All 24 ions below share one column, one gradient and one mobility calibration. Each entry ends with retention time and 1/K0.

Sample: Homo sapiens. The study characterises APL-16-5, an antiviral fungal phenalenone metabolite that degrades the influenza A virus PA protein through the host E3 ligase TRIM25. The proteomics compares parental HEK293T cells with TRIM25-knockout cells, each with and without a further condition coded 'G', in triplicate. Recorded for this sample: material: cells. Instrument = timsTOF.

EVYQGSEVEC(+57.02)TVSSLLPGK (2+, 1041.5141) RT 67.1 min; 1/K0 = 1.199
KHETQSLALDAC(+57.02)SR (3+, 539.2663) RT 13.5 min; 1/K0 = 0.791
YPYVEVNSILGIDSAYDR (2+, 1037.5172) RT 78.3 min; 1/K0 = 1.202
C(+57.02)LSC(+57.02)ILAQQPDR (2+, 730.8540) RT 40.5 min; 1/K0 = 1.007
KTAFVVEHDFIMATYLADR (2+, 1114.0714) RT 67.4 min; 1/K0 = 1.259
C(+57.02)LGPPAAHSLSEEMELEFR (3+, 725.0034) RT 64.0 min; 1/K0 = 0.910
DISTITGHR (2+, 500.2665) RT 17.1 min; 1/K0 = 0.847
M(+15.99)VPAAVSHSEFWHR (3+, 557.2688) RT 32.4 min; 1/K0 = 0.838
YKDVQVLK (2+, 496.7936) RT 15.7 min; 1/K0 = 0.857
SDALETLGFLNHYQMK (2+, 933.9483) RT 67.7 min; 1/K0 = 1.180
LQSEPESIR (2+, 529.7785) RT 15.2 min; 1/K0 = 0.853
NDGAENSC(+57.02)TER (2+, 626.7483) RT 6.7 min; 1/K0 = 0.893
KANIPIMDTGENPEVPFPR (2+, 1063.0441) RT 59.2 min; 1/K0 = 1.197
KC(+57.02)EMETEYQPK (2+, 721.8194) RT 12.8 min; 1/K0 = 1.002
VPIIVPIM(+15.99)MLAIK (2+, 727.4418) RT 88.7 min; 1/K0 = 1.000
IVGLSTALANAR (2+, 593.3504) RT 48.6 min; 1/K0 = 0.936
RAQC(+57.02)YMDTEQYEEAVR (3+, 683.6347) RT 32.8 min; 1/K0 = 0.900
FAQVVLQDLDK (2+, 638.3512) RT 54.5 min; 1/K0 = 0.965
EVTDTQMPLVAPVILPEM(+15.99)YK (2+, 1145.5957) RT 80.1 min; 1/K0 = 1.259
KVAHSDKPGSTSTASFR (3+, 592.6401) RT 7.4 min; 1/K0 = 0.839
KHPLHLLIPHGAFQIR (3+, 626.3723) RT 40.8 min; 1/K0 = 0.913
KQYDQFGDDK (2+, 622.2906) RT 10.8 min; 1/K0 = 0.932
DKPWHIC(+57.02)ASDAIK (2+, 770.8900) RT 32.0 min; 1/K0 = 1.035
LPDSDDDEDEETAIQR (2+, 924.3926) RT 25.5 min; 1/K0 = 1.087